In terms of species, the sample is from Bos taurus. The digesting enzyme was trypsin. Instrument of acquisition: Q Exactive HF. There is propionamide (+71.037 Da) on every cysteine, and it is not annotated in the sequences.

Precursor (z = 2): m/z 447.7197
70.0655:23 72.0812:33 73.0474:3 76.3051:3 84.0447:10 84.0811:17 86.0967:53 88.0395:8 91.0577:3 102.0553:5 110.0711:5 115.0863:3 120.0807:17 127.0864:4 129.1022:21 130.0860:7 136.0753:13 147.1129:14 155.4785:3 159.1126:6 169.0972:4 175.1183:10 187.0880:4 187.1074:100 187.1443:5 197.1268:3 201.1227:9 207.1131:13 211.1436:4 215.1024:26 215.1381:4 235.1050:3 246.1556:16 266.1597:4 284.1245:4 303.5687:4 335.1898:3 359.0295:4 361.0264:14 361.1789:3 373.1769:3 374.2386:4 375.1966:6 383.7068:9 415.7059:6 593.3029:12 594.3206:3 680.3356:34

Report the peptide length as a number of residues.
The peptide is 8 residues long.

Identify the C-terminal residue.
It is arginine (R).

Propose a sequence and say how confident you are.
DVSFAEAR
Assignment confidence: good, 95%

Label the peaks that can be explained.
- 72.0812: imm(V)
- 84.0447: imm(E-H2O)
- 88.0395: a1
- 102.0553: imm(E)
- 120.0807: imm(F)
- 175.1183: y1
- 187.1074: a2
- 207.1131: internal-SF-CO
- 215.1024: b2
- 235.1050: internal-SF
- 246.1556: y2
- 284.1245: b3-H2O
- 375.1966: y3
- 593.3029: y5
- 680.3356: y6

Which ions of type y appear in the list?
y1, y2, y3, y5 and y6.

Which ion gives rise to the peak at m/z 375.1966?
The peak at m/z 375.1966 belongs to y3, i.e. the last 3 residues (EAR), charge 1+.